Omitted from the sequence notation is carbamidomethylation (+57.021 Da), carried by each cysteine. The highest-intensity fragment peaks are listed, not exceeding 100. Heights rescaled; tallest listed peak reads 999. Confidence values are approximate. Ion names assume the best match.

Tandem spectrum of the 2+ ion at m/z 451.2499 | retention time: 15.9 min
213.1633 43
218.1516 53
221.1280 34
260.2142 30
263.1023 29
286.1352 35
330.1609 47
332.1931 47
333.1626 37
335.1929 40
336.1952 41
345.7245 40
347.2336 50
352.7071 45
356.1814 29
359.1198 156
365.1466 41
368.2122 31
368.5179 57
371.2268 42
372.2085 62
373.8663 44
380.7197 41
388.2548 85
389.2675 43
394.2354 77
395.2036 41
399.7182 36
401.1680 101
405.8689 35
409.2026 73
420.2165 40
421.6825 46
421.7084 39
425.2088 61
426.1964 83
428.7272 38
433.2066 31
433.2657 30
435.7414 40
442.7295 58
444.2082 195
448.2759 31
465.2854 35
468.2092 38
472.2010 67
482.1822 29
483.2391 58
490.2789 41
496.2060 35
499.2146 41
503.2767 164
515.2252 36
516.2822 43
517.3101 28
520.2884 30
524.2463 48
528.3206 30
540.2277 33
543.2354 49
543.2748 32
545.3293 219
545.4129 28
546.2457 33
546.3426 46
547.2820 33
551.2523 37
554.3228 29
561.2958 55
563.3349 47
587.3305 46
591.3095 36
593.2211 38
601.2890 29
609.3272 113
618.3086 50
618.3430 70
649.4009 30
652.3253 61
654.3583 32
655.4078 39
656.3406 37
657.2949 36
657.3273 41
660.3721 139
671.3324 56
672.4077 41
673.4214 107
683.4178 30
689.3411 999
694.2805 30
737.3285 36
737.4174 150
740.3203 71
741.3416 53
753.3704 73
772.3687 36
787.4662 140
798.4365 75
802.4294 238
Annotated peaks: 689.3411 y7, 802.4294 y8, 503.2767 y5, 359.1198 internal ADDG, 401.1680 internal DDGI, 388.2548 y4, 671.3324 y7-18, 218.1516 y2, 618.3086 y6, 213.1633 b2, 371.2268 y4-17, 601.2890 y6-17
Sequences that fit:
* VIADDGIAK | high, 99%
Mods: none | Chemical formula: C39H68N10O14 | Explained intensity: 31% | Cleavages seen: 6 of 8 | Neutral mass: 900.485 Da | Order not fixed by the main ion series: G6-I7, A8-K9

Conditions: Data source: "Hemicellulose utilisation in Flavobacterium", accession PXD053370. The sample material stems from Flavobacterium sp. F52. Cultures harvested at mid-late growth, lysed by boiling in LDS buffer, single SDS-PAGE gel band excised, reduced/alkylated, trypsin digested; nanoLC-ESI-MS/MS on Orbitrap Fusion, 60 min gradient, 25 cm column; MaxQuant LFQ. Conditions of this sample: material: whole cells; medium: minimal A medium with glucose. Protease used: trypsin. Measurements were performed with Orbitrap Fusion as the instrument.